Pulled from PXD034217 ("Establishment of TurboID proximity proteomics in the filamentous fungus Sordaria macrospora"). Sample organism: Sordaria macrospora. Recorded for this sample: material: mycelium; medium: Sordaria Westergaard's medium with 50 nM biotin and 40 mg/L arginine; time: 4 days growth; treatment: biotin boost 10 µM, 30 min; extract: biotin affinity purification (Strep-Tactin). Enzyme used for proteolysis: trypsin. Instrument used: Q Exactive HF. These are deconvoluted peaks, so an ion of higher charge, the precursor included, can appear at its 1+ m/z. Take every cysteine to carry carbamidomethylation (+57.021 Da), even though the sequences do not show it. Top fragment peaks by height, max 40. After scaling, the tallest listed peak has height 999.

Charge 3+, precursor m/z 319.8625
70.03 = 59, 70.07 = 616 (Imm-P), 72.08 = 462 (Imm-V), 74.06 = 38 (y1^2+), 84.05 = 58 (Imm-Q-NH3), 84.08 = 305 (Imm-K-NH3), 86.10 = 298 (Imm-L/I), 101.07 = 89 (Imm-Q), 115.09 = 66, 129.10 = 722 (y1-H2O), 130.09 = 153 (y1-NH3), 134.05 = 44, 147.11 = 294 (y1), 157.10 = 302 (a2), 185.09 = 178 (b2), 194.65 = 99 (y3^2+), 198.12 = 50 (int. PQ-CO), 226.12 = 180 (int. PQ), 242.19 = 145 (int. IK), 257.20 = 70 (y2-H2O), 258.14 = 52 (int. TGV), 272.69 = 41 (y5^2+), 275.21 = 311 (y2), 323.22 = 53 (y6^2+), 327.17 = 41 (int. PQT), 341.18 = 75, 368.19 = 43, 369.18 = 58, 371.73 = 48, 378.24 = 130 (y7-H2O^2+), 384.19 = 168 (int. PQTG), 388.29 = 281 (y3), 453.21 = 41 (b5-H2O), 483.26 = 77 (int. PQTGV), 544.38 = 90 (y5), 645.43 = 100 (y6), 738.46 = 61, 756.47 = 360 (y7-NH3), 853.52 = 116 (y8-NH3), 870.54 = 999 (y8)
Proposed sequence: SPQTGVIKK
Estimated probability: 0.99
Species: Sordaria macrospora; Observed mass: 956.566 Da